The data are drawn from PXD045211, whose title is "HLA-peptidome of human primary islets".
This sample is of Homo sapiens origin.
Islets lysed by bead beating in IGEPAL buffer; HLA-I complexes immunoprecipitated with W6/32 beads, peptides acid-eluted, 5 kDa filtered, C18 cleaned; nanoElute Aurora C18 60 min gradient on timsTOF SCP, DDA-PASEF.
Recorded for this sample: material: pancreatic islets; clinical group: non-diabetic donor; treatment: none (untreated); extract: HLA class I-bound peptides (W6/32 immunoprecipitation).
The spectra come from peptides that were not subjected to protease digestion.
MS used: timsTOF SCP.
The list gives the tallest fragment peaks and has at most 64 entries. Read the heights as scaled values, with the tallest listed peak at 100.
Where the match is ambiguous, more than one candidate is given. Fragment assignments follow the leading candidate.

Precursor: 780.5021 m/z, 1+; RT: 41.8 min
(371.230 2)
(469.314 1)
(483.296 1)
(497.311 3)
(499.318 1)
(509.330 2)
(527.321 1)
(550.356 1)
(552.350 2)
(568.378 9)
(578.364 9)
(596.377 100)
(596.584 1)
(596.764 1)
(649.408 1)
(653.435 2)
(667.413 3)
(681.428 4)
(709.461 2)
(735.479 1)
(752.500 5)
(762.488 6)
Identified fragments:
mz,ion
499.32,y5
596.38,y6
709.46,y7
578.36,b6
649.41,b7
762.49,precursor-18
Sequence: ALPAKPAL (prob. 90%)
Modified residues: none
Formula: C37H65N9O9
Calculated mass: 779.4905 Da
Precursor error: +5.5 ppm
From protein: 182 kDa tankyrase-1-binding protein (TNKS1BP1, Q9C0C2)
Taxon: Homo sapiens
Neutral mass: 779.495 Da